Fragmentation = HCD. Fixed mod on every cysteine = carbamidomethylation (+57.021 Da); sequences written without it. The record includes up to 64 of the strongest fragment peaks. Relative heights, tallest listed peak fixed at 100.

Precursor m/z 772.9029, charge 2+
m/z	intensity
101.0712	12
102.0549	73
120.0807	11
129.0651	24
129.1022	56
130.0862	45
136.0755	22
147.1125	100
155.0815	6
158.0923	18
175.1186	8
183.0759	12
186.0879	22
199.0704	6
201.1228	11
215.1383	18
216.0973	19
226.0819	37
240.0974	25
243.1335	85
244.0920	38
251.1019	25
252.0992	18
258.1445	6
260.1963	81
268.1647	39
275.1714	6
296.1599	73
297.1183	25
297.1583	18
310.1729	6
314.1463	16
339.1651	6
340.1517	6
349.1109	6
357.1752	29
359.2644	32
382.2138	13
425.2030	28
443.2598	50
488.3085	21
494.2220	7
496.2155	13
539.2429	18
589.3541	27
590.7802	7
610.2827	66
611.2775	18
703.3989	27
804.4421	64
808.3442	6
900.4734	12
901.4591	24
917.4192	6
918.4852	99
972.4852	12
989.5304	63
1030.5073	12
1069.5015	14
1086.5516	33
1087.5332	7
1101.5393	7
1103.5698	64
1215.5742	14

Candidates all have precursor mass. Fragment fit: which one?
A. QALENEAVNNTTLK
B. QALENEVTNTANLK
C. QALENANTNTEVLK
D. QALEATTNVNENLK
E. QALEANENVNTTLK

QALENANTNTEVLK, option C.

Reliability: 99%
Peak annotations: a1 at 101.0712, immonium E at 102.0549, y1-H2O at 129.1022, y1-NH3 at 130.0862, y1 at 147.1125, int(NA-CO) at 158.0923, b2-NH3 at 183.0759, int(NA) at 186.0879, int(LE-CO) at 215.1383, int(NT) at 216.0973, int(EN-H2O) at 226.0819, int(LE) at 243.1335, int(EN) at 244.0920, y2 at 260.1963, b3-NH3 at 296.1599, int(LEN-H2O) at 339.1651, int(LEN) at 357.1752, y3 at 359.2644, b4-NH3 at 425.2030, y4 at 488.3085, b5-NH3 at 539.2429, y5 at 589.3541, b6-NH3 at 610.2827, y6 at 703.3989, y7 at 804.4421, y8-H2O at 900.4734, y8-NH3 at 901.4591, y8 at 918.4852, y9-NH3 at 972.4852, y9 at 989.5304, y10-NH3 at 1086.5516, y10 at 1103.5698, y11-NH3 at 1215.5742